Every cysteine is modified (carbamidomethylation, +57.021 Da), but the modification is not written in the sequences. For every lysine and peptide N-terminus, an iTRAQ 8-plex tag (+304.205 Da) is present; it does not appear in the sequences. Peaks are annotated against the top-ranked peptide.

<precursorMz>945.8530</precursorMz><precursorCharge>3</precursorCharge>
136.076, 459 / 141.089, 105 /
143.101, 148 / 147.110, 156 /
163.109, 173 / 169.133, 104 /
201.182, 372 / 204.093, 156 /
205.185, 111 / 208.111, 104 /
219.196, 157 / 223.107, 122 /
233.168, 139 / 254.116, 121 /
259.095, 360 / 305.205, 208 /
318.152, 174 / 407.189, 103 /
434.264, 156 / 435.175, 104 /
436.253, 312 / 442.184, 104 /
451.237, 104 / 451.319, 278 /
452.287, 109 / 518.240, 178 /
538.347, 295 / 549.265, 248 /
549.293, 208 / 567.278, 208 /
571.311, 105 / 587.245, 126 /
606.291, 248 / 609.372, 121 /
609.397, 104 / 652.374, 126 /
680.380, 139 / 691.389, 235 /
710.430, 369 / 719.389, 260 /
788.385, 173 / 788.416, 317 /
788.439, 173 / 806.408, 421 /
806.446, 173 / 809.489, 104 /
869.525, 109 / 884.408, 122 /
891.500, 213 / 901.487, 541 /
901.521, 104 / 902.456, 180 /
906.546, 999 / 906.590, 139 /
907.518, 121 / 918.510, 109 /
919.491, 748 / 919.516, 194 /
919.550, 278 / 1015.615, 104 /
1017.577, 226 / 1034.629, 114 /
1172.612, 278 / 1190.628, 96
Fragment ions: 451.32 y1, 538.35 y2, 609.40 y3, 710.43 y4, 809.49 y5, 906.55 y6, 1034.63 y7, 434.26 b1, 549.29 b2, 719.39 b4, 806.41 b5, 919.52 b6, 1190.63 b9, 1017.58 y7-NH3, 788.42 b5-H2O, 901.49 b6-H2O, 1172.61 b9-H2O, 136.08 imm Y
Proposed peptide: EDGISIPSSYTSFLQPVTASK, confident
Modified residues: only the fixed ones | Calculated monoisotopic mass: 2834.5163 Da | Precursor mass error: +7.4 ppm | Intensity explained: 40% | Bonds covered: 13 of 20

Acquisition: In terms of species, the sample is from Arachis hypogaea. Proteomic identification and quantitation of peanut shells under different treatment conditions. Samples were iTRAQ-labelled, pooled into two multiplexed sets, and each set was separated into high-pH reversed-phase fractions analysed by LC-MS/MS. The proteins had been digested by trypsin. What were the spectra measured on? TripleTOF 5600.